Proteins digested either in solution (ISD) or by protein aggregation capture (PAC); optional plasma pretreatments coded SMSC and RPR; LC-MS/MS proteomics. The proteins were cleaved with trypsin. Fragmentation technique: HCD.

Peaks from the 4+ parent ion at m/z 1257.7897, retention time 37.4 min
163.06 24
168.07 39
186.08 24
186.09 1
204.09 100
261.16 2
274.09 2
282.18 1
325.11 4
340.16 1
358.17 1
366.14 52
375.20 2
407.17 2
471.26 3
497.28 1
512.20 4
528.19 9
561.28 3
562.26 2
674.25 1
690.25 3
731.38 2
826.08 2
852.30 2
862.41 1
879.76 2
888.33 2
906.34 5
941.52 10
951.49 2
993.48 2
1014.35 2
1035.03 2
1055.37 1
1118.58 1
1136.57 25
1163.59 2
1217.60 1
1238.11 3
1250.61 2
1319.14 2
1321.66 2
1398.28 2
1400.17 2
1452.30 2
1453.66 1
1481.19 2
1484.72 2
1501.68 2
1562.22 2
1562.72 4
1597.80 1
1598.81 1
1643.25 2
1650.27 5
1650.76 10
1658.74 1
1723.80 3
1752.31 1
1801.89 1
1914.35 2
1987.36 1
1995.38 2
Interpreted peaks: no assignments
Peptide: unidentified
Neutral mass: 5027.130 Da